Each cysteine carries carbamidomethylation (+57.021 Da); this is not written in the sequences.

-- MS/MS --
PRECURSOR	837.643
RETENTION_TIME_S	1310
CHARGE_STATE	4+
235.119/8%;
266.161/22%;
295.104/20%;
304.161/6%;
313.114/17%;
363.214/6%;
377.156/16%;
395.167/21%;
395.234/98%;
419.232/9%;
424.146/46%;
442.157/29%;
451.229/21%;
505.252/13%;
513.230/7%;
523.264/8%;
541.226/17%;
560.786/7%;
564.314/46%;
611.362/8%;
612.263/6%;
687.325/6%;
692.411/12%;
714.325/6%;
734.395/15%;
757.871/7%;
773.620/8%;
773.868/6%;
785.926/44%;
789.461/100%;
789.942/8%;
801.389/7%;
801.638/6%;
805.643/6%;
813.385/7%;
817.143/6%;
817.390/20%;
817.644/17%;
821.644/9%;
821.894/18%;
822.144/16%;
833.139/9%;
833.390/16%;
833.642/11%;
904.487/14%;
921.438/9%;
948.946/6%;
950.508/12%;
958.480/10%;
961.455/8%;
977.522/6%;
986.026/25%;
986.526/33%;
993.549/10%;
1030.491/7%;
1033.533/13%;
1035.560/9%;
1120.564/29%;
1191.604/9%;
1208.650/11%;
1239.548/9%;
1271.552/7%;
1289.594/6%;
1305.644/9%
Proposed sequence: EQHKGSM(+15.99)ASVAFHLNNQM(+15.99)NASEDPKLFER (firm, 99%)
Mods: oxidation on M7 and oxidation on M18
Calculated monoisotopic mass: 3346.5459 Da
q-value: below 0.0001
Source protein: ADP-L-glycero-D-manno-heptose-6-epimerase (hldD, B6EPB6)
Protein's organism: Aliivibrio salmonicida
Measured neutral mass: 3346.543 Da
Explained peaks: int. HK (266.161); y2 (304.161); b3-H2O (377.156); b3 (395.167); y6^2 (395.234); y3 (451.229); b4-H2O (505.252); b4 (523.264); y9^2 (560.786); y4 (564.314); y5 (692.411); y6 (789.461); p-CH4SO^4 (821.644); p-CH4SO^4 M+1 (821.894); p-CH4SO^4 M+2 (822.144); p-H2O^4 (833.139); p-NH3^4 (833.390); p-NH3^4 M+1 (833.642); y7 (904.487); y16^2 (961.455); y8 (1033.533); y9 (1120.564); y10 (1191.604); b12 (1289.594); y11 (1305.644)

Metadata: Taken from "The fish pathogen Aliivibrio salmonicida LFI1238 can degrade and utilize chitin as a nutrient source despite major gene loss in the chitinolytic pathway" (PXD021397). organism=Aliivibrio salmonicida LFI1238. Sample conditions: strain: LFI1238; medium: minimal medium with 1% beta-chitin as sole carbon source; time: mid-exponential phase. Proteins were subjected to digestion with trypsin. Run on Q Exactive, fragmented with HCD.